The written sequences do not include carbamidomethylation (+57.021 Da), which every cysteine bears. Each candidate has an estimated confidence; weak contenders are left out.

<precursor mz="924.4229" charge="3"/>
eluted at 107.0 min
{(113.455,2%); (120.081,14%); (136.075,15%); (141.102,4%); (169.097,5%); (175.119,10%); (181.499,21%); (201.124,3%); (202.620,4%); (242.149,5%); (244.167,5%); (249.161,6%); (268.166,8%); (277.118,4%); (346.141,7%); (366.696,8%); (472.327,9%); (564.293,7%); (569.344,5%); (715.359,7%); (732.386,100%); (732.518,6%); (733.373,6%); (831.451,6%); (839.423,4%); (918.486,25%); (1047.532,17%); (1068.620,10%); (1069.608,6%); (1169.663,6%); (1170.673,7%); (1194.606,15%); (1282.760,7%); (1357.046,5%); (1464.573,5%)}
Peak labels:
| m/z | ion |
|---|---|
| 120.081 | immonium F |
| 141.102 | int PA-CO |
| 169.097 | int PA |
| 175.119 | y1 |
| 242.149 | int AGL |
| 268.166 | int VPA |
| 277.118 | int FE |
| 366.696 | y6++ |
| 564.293 | y4 |
| 715.359 | y6-NH3 |
| 732.386 | y6 |
| 831.451 | y7 |
| 918.486 | y8 |
| 1047.532 | y9 |
| 1194.606 | y10 |
Candidates:
1) SDSNGEDLENFAGAGLFESVPAFQNR	0.90
Modifications: none; Calculated mass: 2770.2471 Da; Precursor error: -0.1 ppm; Source protein: Alpha-glucan water dikinase 1, putative (TGME49_214260, S8G4I1); Residues: 1629-1654; Protein's organism: Toxoplasma gondii; Precursor neutral mass: 2770.247 Da; Residues the ladder does not order: S1-L16, P21-A22, F23-N25

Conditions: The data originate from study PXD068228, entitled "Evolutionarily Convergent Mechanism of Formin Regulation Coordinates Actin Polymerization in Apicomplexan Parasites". In terms of species, the sample is from Toxoplasma gondii ME49. Sample details: strain: ME49; extract: in-gel tryptic digest. Protein digestion was performed with trypsin. Instrument used: Orbitrap Eclipse.